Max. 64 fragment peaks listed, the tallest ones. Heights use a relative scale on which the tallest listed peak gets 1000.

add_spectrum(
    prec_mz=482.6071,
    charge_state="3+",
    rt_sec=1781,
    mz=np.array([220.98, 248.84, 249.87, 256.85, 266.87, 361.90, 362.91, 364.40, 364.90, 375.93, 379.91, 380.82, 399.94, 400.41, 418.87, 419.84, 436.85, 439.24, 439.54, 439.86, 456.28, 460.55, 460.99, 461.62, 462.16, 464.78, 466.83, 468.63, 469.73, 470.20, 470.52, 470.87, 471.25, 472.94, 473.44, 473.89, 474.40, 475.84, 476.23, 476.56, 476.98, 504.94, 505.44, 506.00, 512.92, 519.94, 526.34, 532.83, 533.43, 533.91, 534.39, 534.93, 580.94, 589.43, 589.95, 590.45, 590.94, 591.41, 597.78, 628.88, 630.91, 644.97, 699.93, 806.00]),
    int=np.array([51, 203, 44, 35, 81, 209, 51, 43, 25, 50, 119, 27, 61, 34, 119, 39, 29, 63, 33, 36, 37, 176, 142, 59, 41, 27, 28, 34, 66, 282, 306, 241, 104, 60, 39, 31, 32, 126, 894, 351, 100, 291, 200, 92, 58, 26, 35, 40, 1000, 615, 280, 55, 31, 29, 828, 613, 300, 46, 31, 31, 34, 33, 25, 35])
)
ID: EHLGPLASGAHK[+229.1629] 0.99
Elemental formula: C61[13C]4H105N18[15N]O18; Monoisotopic mass: 1444.7990 Da; Precursor mass error: +0.4 ppm; Share of listed intensity explained: 36%; Measured neutral mass: 1444.799 Da; Order taken from the database: E1-H2, P5-H11
Marked peaks: [(248.84, "b2-H2O"), (266.87, "b2"), (361.90, "b3-H2O"), (362.91, "b3-H2O isotope"), (375.93, "y1"), (379.91, "b3"), (380.82, "b3 isotope"), (418.87, "b4-H2O"), (419.84, "b4-H2O isotope"), (476.56, "prec-H2O+++"), (504.94, "y8++"), (533.43, "y9++"), (589.95, "y10++")]

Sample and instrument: Sample source (organism): Homo sapiens. Experimental condition: material: lens capsule; fraction: 23% acetonitrile elution step. For digestion, trypsin was used. Spectra were acquired by CID fragmentation; the instrument was Orbitrap Fusion. Fragment tolerance: 0.5 m/z.